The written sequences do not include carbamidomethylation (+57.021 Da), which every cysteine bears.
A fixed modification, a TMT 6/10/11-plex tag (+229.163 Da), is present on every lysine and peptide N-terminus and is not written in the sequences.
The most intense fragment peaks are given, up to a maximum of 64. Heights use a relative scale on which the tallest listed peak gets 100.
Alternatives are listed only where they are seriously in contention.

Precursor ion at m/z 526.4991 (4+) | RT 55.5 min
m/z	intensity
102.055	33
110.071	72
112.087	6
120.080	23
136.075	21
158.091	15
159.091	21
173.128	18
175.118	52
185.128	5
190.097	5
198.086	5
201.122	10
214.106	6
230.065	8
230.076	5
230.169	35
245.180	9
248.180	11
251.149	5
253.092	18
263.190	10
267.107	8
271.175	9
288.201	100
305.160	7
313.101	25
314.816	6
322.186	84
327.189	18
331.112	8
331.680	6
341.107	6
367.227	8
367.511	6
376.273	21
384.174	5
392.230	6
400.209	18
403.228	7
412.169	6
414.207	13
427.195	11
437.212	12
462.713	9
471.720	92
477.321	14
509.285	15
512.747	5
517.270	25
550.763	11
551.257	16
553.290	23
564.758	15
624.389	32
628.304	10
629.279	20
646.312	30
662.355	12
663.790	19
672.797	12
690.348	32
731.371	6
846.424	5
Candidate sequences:
1. HGEHHDWESLENDLR: very high, 99%
Modifications: only the fixed ones | Formula: C87[13C]4H132N27[15N]O30 | Mass error: -4.5 ppm | Backbone bonds with an ion: 13 of 14 | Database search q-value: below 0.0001 | Protein match: Interferon-induced very large GTPase 1 (Gvin1, Q80SU7) | Protein's organism: Mus musculus | Precursor neutral mass: 2101.967 Da | Residues the ladder does not order: G2-E3
Fragment matches: 102.055 (immonium E), 110.071 (immonium H), 112.087 (immonium R-NH3), 158.091 (y(1)-NH3), 159.091 (immonium W), 173.128 (internal SL-CO), 175.118 (y(1)), 201.122 (internal SL), 230.076 (internal ND), 230.169 (intact tag), 253.092 (internal HD), 267.107 (internal EH), 271.175 (y(2)-NH3), 288.201 (y(2)), 314.816 (b(6)^3+), 367.227 (b(1)), 403.228 (y(3)), 414.207 (b(5)^2+), 462.713 (b(6)-H2O^2+), 471.720 (b(6)^2+), 517.270 (y(4)), 553.290 (b(3)), 564.758 (b(7)^2+), 628.304 (y(5)-H2O), 629.279 (b(8)^2+), 646.312 (y(5)), 662.355 (a(4)), 663.790 (b(9)-H2O^2+), 672.797 (b(9)^2+), 690.348 (b(4)), 846.424 (y(7))

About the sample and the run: The sample under study is from Mus musculus. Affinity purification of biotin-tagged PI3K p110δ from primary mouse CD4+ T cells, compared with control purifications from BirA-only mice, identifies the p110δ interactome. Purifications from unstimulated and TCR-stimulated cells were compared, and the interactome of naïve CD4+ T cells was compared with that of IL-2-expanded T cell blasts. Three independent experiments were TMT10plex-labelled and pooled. Peptides were produced with trypsin as the protease. How were the spectra acquired? On Q Exactive Plus, using HCD.